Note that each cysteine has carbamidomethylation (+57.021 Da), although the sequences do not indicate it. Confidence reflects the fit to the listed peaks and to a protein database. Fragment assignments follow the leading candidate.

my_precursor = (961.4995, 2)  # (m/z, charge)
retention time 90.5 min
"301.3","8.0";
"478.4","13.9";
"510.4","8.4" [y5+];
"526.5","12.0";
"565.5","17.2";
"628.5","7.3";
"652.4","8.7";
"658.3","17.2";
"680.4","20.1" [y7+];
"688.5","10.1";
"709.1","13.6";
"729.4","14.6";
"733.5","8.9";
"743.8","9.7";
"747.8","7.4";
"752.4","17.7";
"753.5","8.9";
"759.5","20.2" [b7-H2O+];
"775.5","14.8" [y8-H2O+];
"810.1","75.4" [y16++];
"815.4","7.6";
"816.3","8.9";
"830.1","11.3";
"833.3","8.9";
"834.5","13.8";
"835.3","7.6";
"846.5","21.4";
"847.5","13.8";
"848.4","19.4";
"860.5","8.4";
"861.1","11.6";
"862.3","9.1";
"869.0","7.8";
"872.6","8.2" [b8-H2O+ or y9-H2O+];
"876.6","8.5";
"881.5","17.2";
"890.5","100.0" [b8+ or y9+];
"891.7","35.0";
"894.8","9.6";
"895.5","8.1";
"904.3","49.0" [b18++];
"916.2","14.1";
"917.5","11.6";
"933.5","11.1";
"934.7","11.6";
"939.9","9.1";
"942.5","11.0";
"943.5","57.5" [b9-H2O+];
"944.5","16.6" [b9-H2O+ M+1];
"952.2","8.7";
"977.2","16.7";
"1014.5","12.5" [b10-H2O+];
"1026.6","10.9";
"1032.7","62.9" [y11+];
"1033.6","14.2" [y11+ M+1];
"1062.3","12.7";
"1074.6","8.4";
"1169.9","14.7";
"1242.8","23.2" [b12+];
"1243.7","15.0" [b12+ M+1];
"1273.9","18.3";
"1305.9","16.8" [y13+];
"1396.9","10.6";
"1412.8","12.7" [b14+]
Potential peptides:
* FGVPDTCLAAPIGLGHLSP (90%)
Modified residues: only the fixed ones | Molecular formula: C87H136N22O25S | Theoretical neutral mass: 1920.9768 Da | Cleavages seen: 6 of 18 | Organism: Myxococcus xanthus | Termini: one end was not made by the enzyme | Residues the ladder does not order: F1-V3, P4-T6, C7-L8, A9-I12, G13-L14, G15-S18

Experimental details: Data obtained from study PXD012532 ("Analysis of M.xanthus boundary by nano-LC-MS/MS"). The sample was sourced from Myxococcus xanthus DK 1622. Sample details: strain: DK1622; material: colony cells from interaction zone; medium: CTT agar (1.5%); pairing: wild type with wild type (non-boundary); genotype: wild type. The protease used was trypsin. Instrument: LTQ Orbitrap Velos; fragmentation: CID. Fragments were measured at unit resolution, so match them within 0.5 m/z.